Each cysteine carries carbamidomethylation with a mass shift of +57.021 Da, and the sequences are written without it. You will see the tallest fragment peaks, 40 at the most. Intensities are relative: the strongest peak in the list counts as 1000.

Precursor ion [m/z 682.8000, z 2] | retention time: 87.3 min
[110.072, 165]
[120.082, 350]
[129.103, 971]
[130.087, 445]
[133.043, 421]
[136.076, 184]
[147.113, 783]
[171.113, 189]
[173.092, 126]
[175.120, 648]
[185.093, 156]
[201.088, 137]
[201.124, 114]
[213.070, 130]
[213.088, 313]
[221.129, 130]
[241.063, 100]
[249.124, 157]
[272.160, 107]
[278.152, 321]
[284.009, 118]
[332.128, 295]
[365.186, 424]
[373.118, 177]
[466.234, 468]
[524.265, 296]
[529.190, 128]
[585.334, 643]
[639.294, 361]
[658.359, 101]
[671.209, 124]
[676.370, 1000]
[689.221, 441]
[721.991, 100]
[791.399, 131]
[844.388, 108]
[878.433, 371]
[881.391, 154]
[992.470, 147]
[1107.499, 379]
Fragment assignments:
y1: 147.113
y2: 278.152
y3: 365.186
y4: 466.234
y6: 676.370
y7: 791.399
y8: 878.433
y9: 992.470
y10: 1107.499
b3: 373.118
b6: 689.221
y1-H2O: 129.103
y1-NH3: 130.087
y6-H2O: 658.359
b6-H2O: 671.209
a1: 133.043
int. PD-CO: 185.093
int. PD: 213.088
int. PDNSD: 529.190
Potential peptides:
1. CPDNSDPLTSMK - 90%
Mods: only the fixed ones | Elemental formula: C54H89N15O22S2 | Precursor error: +7.8 ppm | Explained intensity: 61% | Taxon: Homo sapiens | Order not shown by the fragments: C1-P2, P7-L8

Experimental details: Source organism: Homo sapiens. Recorded for this sample: strain: HEK293T; material: cells; method: Q Exactive, data-dependent MS/MS. Proteolysis: trypsin. Fragmentation was done with HCD.